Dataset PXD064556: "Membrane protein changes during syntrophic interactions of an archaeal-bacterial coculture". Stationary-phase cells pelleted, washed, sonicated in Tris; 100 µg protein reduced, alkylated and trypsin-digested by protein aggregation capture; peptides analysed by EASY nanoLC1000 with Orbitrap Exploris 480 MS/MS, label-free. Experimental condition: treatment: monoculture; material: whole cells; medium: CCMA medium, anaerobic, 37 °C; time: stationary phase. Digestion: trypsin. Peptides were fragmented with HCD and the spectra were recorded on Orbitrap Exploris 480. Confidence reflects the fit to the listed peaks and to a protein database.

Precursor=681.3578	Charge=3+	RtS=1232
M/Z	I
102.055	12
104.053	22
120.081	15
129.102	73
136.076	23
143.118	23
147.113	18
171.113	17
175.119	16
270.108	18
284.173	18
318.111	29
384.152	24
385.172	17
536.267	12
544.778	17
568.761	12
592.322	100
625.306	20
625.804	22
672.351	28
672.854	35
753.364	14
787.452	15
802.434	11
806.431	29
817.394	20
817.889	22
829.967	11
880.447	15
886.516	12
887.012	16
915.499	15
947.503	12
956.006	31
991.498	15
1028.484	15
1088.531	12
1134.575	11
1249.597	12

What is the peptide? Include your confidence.
- MGEIPRENTVQFIKDHK (very high)

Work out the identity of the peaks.
147.113 y1; 284.173 y2; 787.452 y6; 915.499 y7; 806.431 y13²⁺; 956.006 y16²⁺; 318.111 b3; 1028.484 b9; 129.102 y1-H2O; 947.503 y16-NH3²⁺; 102.055 imm(E); 104.053 imm(M); 120.081 imm(F)